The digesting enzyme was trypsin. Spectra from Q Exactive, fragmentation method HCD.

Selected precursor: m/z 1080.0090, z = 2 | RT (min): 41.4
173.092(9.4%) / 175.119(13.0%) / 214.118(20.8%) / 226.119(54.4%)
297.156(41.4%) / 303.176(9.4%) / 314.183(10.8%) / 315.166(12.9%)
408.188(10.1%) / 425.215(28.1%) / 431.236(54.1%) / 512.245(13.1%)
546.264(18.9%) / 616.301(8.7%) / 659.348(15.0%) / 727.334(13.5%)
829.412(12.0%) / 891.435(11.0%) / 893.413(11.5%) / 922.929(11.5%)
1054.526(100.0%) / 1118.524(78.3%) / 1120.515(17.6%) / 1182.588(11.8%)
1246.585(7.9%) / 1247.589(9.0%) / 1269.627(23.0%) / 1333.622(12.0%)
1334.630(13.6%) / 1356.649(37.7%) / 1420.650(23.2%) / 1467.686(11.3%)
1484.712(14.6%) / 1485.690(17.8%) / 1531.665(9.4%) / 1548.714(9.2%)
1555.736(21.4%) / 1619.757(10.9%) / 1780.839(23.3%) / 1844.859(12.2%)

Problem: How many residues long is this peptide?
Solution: Its length is 20 residues.

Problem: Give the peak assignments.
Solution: 173.092 is internal-AT | 175.119 is y1 | 214.118 is b3 | 226.119 is internal-PQ | 297.156 is b4-H2O | 303.176 is y2 | 315.166 is b4 | 425.215 is internal-PQAQ | 431.236 is y3 | 512.245 is internal-PQAQS | 546.264 is y4 | 659.348 is y5 | 829.412 is y7-CH4SO | 893.413 is y7 | 922.929 is y16++ | 1054.526 is y9-CH4SO | 1118.524 is y9 | 1182.588 is y10-CH4SO | 1246.585 is y10 | 1247.589 is y10 iso1 | 1269.627 is y11-CH4SO | 1333.622 is y11 | 1334.630 is y11 iso1 | 1356.649 is y12-CH4SO | 1420.650 is y12 | 1484.712 is y13-CH4SO | 1531.665 is y13-NH3 | 1548.714 is y13 | 1619.757 is y14 | 1844.859 is y16

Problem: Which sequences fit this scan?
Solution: AAATPQAQSSQPQSM(ox)LDQQR
Conf.: 95%
Lower-ranked matches: none found

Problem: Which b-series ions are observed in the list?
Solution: b3 and b4.

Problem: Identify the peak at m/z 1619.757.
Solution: The peak at m/z 1619.757 is assigned to y14, which represents the last 14 residues (AQSSQPQSMLDQQR), charge 1+.